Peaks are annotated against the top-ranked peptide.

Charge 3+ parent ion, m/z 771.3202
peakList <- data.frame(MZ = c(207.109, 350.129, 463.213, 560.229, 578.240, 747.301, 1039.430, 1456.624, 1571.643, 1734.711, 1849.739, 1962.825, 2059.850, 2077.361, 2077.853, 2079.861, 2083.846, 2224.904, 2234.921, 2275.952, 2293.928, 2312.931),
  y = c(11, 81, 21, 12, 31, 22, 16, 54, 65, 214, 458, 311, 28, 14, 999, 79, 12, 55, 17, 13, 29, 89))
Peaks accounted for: [(207.109, "a2"), (350.129, "b3"), (463.213, "b4"), (560.229, "b5-H2O"), (578.240, "b5"), (747.301, "y5"), (1039.430, "y15++"), (1456.624, "y10"), (1571.643, "y11"), (1734.711, "y12"), (1849.739, "y13"), (1962.825, "y14"), (2059.850, "y15-H2O"), (2077.853, "y15"), (2224.904, "y16")]
Proposed peptide: SFDLDYDFQRDYYDRMY (confident, 99%)
Mods: none; Calculated monoisotopic mass: 2310.9528 Da; Mass error: -6.1 ppm; Protein's organism: Homo sapiens

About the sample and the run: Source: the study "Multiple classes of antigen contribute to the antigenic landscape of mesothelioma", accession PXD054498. This sample is of Homo sapiens origin. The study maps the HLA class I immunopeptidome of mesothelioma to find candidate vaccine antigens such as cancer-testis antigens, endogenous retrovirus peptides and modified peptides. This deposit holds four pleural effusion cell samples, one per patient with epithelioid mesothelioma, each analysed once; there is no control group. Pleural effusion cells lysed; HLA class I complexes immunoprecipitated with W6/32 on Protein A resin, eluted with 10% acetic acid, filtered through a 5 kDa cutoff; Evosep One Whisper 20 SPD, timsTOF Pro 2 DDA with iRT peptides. The sample: material: pleural effusion cells; clinical group: epithelioid malignant pleural mesothelioma; extract: HLA class I peptides (W6/32 immunoprecipitation). There was no protease digestion in this experiment. What were the spectra measured on? Bruker Daltonics timsTOF series.